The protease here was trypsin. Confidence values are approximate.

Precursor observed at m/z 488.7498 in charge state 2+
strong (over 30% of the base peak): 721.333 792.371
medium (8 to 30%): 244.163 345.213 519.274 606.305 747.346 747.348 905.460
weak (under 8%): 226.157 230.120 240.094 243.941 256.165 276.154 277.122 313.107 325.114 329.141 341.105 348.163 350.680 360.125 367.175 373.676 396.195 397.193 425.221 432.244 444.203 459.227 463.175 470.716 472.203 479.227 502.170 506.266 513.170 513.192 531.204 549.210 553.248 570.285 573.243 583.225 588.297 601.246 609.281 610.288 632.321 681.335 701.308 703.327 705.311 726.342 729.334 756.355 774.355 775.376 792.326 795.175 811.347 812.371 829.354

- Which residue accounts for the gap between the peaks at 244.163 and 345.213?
  Taking the difference yields 101.050, in agreement with threonine (T), residue mass 101.048.

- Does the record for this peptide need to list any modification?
  No reportable modification.

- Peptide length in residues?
  Residue count: 10.

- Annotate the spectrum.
  244.16 -> y2 +PK | 345.21 -> y3 +T | 432.24 -> y4 +S | 519.27 -> y5 +S | 606.31 -> y6 +S | 721.33 -> y7 +D | 792.37 -> y8 +A | 905.46 -> y9 +L | 256.17 -> b3 +ALA | 588.30 -> y6-18 | 703.33 -> y7-18 | 774.36 -> y8-18 | 812.37 -> b9-18

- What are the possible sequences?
  ALADSSSTPK
Match confidence: very high, 99%
Other possibilities: nothing close